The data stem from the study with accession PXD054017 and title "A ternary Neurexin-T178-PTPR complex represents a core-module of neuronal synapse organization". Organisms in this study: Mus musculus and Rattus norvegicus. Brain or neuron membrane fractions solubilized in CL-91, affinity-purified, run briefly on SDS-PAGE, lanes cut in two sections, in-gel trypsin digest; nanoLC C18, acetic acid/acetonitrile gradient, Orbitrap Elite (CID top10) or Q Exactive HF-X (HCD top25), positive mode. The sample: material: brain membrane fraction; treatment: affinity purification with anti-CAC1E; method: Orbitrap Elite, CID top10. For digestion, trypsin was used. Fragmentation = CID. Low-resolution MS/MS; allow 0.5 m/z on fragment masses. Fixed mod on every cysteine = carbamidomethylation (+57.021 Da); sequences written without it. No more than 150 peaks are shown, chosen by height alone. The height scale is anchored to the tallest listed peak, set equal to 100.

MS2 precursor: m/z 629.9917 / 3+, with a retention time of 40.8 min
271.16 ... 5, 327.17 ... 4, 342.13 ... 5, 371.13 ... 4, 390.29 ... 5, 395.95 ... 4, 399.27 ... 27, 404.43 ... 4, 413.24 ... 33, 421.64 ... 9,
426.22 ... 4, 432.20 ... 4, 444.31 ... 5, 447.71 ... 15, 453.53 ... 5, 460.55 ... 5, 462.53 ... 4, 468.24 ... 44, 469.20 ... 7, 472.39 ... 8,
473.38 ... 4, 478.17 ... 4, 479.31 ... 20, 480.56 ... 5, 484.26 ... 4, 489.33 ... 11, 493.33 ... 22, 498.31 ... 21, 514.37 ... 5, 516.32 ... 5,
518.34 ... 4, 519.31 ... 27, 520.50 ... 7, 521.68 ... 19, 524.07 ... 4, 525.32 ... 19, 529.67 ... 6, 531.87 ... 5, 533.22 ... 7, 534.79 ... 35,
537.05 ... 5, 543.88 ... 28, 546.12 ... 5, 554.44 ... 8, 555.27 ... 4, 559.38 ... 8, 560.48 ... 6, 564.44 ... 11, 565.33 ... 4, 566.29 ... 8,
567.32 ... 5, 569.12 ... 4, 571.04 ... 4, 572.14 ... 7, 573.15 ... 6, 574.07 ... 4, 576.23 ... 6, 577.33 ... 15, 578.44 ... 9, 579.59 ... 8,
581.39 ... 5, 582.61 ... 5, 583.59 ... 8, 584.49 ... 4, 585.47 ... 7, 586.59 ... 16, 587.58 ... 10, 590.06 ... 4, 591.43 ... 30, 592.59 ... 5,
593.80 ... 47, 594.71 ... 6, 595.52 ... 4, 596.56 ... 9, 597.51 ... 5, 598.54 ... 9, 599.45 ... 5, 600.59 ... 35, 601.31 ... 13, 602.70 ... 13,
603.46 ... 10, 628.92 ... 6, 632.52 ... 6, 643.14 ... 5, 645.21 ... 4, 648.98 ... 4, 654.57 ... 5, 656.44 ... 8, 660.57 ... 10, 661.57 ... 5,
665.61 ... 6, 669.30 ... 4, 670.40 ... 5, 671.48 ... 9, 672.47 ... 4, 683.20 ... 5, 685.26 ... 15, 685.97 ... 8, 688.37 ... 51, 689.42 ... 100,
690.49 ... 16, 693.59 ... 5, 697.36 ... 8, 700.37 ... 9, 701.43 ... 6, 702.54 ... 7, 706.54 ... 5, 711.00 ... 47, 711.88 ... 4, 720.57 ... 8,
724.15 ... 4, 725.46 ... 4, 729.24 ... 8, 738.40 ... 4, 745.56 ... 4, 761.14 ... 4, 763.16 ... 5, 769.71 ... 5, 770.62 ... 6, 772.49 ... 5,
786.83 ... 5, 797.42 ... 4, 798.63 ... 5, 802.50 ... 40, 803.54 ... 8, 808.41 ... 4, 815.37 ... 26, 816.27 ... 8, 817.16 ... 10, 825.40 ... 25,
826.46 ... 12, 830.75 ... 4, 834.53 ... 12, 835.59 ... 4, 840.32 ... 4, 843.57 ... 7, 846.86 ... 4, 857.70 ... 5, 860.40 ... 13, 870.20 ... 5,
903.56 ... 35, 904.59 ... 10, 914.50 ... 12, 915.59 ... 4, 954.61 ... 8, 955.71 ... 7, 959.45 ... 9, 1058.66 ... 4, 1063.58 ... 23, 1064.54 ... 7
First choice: RVPN(deam)GYHCTLGLSTGVR
Est. probability: 98%
PTMs: deamidation on N4 | Monoisotopic mass: 1886.9421 Da | Error: +5.9 ppm | Share of listed intensity explained: 42% | Bonds covered: 10 of 16 | Residues the ladder does not order: R1-V2, P3-N4, G11-L12, T14-R17
Identified fragments: 432.20 y4+; 519.31 y5+; 689.42 y7+; 802.50 y8+; 903.56 y9+; 1063.58 y10+; 601.31 y11++; 711.00 y13++; 817.16 y15++; 468.24 b4+; 525.32 b5+; 688.37 b6+; 825.40 b7+; 413.24 b7++; 493.33 b8++; 543.88 b9++; 685.26 b12++; 534.79 b9-H2O++; 591.43 b10-H2O++; 469.20 b4+ 13C; 520.50 y5+ 13C; 690.49 y7+ 13C; 803.54 y8+ 13C; 826.46 b7+ 13C; 904.59 y9+ 13C; 1064.54 y10+ 13C